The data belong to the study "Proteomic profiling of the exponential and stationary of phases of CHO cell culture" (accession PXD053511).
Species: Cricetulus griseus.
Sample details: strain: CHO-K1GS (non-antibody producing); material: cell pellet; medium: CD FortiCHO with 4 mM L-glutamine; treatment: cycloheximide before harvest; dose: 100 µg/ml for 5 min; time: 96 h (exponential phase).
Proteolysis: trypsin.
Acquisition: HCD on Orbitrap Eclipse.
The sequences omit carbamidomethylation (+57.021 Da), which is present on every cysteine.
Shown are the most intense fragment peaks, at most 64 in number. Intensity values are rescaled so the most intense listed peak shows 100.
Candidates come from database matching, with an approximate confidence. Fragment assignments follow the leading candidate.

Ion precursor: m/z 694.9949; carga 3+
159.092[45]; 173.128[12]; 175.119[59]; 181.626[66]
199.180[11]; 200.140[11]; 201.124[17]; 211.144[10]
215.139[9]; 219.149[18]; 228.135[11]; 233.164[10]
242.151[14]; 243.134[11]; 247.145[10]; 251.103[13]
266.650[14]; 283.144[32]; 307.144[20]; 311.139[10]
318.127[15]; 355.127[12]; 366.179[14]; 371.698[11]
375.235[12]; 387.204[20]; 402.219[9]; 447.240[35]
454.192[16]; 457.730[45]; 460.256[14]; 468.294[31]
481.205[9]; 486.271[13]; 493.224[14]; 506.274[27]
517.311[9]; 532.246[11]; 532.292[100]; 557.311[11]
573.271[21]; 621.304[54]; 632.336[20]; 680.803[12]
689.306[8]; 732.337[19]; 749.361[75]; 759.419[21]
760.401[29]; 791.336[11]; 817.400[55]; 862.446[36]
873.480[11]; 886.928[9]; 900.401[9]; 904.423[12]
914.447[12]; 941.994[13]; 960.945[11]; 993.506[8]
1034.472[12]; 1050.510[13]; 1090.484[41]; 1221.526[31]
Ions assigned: 175.119 y1, 375.235 y3, 506.274 y4, 621.304 y5, 749.361 y6, 862.446 y7, 1050.510 y9, 886.928 y15++, 311.139 b2, 791.336 b6, 904.423 b7, 1090.484 b9, 1221.526 b10, 732.337 y6-NH3, 366.179 y6-H2O++, 283.144 a2, 481.205 DVHE internal
Likeliest peptide: YFDVHELEGMLQDMSIR (0.99)
Modifications: none; Theoretical neutral mass: 2081.9550 Da; Explained intensity: 34%; Bonds covered: 11 of 16; Precursor neutral mass: 2081.963 Da